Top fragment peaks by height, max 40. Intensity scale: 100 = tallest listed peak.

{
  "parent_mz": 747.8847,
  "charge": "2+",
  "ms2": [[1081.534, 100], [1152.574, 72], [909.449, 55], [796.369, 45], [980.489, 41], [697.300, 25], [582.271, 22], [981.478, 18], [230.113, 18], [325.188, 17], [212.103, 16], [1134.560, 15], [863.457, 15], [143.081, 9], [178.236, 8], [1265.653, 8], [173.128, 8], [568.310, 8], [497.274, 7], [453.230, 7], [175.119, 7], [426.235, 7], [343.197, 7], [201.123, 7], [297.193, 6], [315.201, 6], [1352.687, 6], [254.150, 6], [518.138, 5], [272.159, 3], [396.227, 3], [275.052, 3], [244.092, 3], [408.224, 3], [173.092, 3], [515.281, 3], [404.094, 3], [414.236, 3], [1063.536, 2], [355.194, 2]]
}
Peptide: AASLATALVDEFMR [confident]
Mods: none
Formula: C65H107N17O21S
Precursor mass error: +0.0 ppm
Explained intensity: 88%
Precursor neutral mass: 1493.755 Da
Explained peaks:
m/z 175.119: y1 +R
m/z 453.230: y3 +FM
m/z 582.271: y4 +E
m/z 697.300: y5 +D
m/z 796.369: y6 +V
m/z 909.449: y7 +L
m/z 980.489: y8 +A
m/z 1081.534: y9 +T
m/z 1152.574: y10 +A
m/z 1265.653: y11 +L
m/z 1352.687: y12 +S
m/z 143.081: b2 +AA
m/z 230.113: b3 +S
m/z 343.197: b4 +L
m/z 414.236: b5 +A
m/z 515.281: b6 +T
m/z 1063.536: y9-H2O
m/z 1134.560: y10-H2O
m/z 212.103: b3-H2O
m/z 325.188: b4-H2O
m/z 396.227: b5-H2O
m/z 497.274: b6-H2O
m/z 568.310: b7-H2O
m/z 315.201: a4
m/z 173.092: internal-AT
m/z 173.128: internal-SL-CO
m/z 201.123: internal-SL
m/z 254.150: internal-ASL-H2O
m/z 272.159: internal-ASL

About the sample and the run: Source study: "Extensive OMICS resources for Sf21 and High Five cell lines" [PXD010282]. Organisms in this study: Spodoptera frugiperda and Trichoplusia ni. Conditions of this sample: strain: High Five; material: cells; extract: tryptic peptides, high pH reversed-phase prefractionated; method: MaxQuant Andromeda peak list, HCD FTMS. Cleavage enzyme: trypsin. Fragment m/z values are singly charged equivalents where a charge could be assigned, and as recorded otherwise.